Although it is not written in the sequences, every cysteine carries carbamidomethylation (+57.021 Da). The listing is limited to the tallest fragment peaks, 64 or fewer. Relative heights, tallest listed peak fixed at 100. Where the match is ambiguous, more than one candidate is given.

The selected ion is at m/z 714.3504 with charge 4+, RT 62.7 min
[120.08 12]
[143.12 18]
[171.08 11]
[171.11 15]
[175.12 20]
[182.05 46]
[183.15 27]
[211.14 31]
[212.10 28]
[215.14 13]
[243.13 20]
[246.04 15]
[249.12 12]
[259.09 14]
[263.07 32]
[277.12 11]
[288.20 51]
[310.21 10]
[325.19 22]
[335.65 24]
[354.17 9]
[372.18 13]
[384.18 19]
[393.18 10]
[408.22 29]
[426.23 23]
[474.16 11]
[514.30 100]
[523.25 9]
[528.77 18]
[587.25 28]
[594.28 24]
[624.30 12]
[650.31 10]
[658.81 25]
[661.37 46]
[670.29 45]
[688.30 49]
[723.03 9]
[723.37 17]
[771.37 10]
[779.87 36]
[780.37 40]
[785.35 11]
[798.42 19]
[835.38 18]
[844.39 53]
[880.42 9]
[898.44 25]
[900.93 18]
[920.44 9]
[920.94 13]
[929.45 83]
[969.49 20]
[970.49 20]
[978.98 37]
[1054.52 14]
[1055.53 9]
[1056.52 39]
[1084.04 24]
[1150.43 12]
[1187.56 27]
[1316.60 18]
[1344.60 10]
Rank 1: DM(+15.99)PNLTPLVGLEELEMSGNHFPEIR, 99%
Elemental formula: C124H196N32O41S2 | Calculated monoisotopic mass: 2853.3677 Da | Mass error: +1.7 ppm | Species: Homo sapiens | Measured neutral mass: 2853.372 Da
Fragment matches:
[120.08 12] [immonium F]
[143.12 18] [GL-CO internal]
[171.08 11] [none]
[171.11 15] [GL internal]
[175.12 20] [y1]
[182.05 46] [none]
[183.15 27] [PL-CO internal]
[211.14 31] [PL internal]
[212.10 28] [PN internal]
[215.14 13] [LT internal]
[243.13 20] [LE internal]
[246.04 15] [none]
[249.12 12] [none]
[259.09 14] [EE internal]
[263.07 32] [b2]
[277.12 11] [none]
[288.20 51] [y2]
[310.21 10] [PLV internal]
[325.19 22] [PNL internal]
[335.65 24] [none]
[354.17 9] [LEE-H2O internal]
[372.18 13] [LEE internal]
[384.18 19] [none]
[393.18 10] [none]
[408.22 29] [none]
[426.23 23] [PNLT internal]
[474.16 11] [b4]
[514.30 100] [y4]
[523.25 9] [none]
[528.77 18] [y9^2]
[587.25 28] [b5]
[594.28 24] [y10^2]
[624.30 12] [b6-CH4SO]
[650.31 10] [none]
[658.81 25] [y11^2]
[661.37 46] [y5]
[670.29 45] [b6-H2O]
[688.30 49] [b6]
[723.03 9] [y19^3]
[723.37 17] [y19^3 iso1]
[771.37 10] [none]
[779.87 36] [y13^2]
[780.37 40] [y13^2 iso1]
[785.35 11] [b7]
[798.42 19] [y6]
[835.38 18] [y14-H2O^2]
[844.39 53] [y14^2]
[880.42 9] [b8-H2O]
[898.44 25] [b8]
[900.93 18] [y15^2]
[920.44 9] [y16-H2O^2]
[920.94 13] [y16-NH3^2]
[929.45 83] [y16^2]
[969.49 20] [y8]
[970.49 20] [none]
[978.98 37] [y17^2]
[1054.52 14] [b10]
[1055.53 9] [none]
[1056.52 39] [y9]
[1084.04 24] [y19^2]
[1150.43 12] [none]
[1187.56 27] [y10]
[1316.60 18] [y11]
[1344.60 10] [none]

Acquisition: Biological source: Homo sapiens. Digestion was done with trypsin. Frag. method: HCD.